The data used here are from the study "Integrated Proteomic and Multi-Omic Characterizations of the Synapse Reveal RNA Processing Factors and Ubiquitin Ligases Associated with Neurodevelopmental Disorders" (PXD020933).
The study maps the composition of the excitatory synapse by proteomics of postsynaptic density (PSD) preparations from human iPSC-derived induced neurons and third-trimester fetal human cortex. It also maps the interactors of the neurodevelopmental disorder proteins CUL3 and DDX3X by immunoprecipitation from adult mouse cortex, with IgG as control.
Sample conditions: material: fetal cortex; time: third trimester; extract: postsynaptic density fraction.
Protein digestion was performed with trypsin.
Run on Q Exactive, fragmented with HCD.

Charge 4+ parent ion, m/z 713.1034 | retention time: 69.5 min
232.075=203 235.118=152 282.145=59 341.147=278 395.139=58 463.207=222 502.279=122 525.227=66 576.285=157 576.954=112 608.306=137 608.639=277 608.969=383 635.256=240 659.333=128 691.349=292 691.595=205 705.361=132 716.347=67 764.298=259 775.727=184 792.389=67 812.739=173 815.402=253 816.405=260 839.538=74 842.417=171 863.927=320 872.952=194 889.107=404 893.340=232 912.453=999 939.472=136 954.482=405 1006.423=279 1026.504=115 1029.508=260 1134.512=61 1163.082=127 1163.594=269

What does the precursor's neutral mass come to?
By the relation M = (m/z − 1.00728) × 4, M is 2848.384 Da.

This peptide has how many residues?
It has 27 residues.

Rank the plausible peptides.
#1 SPPDQPAVPHPPPSTPIKLEEGDGC(+57.02)AR (98%)

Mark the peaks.
232.075 int C(+57.02)A
235.118 int PH
282.145 b(3)
341.147 int PDQ
463.207 y(4)
502.279 int PAVPH
525.227 b(5)
576.285 y(16)³⁺
608.306 int PDQPAV
608.639 y(17)³⁺
608.969 y(17)³⁺ 13C
635.256 y(6)
659.333 b(13)²⁺
691.349 y(26)⁴⁺
691.595 y(26)⁴⁺ 13C
764.298 y(7)
775.727 y(22)³⁺
792.389 b(8)
815.402 y(15)²⁺
863.927 y(16)²⁺
889.107 y(25)³⁺
893.340 y(8)
912.453 y(17)²⁺
1006.423 y(9)
1026.504 b(10)
1029.508 y(19)²⁺
1134.512 y(10)
1163.082 y(22)²⁺
1163.594 y(22)²⁺ 13C